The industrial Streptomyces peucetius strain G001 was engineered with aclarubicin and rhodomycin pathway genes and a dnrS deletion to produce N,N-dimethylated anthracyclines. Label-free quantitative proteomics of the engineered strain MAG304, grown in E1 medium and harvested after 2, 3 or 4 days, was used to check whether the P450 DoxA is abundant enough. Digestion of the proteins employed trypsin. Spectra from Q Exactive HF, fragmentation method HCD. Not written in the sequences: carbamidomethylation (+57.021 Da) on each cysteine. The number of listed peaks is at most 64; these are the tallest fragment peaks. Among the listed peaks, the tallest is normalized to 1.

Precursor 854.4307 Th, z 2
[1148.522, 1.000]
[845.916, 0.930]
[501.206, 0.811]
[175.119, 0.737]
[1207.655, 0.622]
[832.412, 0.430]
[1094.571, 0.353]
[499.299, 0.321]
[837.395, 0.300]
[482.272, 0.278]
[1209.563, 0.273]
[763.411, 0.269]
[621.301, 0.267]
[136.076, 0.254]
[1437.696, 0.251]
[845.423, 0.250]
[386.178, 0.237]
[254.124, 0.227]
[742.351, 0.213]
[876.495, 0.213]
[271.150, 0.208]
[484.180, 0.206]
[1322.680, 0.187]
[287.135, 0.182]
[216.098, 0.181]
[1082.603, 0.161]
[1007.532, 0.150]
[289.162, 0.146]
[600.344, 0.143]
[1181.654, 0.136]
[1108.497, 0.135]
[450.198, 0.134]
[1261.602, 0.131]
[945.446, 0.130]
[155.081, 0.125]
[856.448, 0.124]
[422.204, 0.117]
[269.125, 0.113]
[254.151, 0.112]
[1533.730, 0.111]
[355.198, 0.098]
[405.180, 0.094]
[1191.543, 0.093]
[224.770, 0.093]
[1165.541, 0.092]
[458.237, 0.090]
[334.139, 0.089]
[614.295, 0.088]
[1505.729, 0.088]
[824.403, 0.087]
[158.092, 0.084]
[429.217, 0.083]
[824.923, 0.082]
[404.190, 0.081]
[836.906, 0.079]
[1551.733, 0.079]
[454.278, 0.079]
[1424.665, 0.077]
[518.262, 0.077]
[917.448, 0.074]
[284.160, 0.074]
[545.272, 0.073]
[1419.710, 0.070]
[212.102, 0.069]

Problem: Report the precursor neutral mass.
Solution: 1706.847 Da [(m/z − 1.00728) × 2].

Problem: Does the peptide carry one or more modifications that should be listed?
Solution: No reportable modification.

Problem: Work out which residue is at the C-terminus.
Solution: Residue: arginine (R).

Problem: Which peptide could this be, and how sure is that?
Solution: NRDDLSMIYTPGVAR (prob. 99%)

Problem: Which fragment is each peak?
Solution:
136.076  imm. Y
155.081  int. PG
158.092  y1-NH3
175.119  y1
254.124  b2-NH3
254.151  int. PGV
271.150  b2
355.198  int. TPGV
386.178  b3
482.272  y5-NH3
484.180  b4-NH3
499.299  y5
501.206  b4
600.344  y6
614.295  b5
763.411  y7
845.423  parent-H2O++
845.916  parent-NH3++
876.495  y8
917.448  a8
945.446  b8
1007.532  y9
1094.571  y10
1108.497  b9
1191.543  b10-H2O
1207.655  y11
1209.563  b10
1322.680  y12
1419.710  y13-H2O
1437.696  y13
1533.730  b14

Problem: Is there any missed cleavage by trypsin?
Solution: 1, C-terminal to R2.

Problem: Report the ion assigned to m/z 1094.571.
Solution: Assignment for m/z 1094.571: y10, i.e. the last 10 residues (SMIYTPGVAR), charge 1+.

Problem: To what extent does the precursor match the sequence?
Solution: By calculation the m/z is 854.4278, which means an error of +3.4 ppm.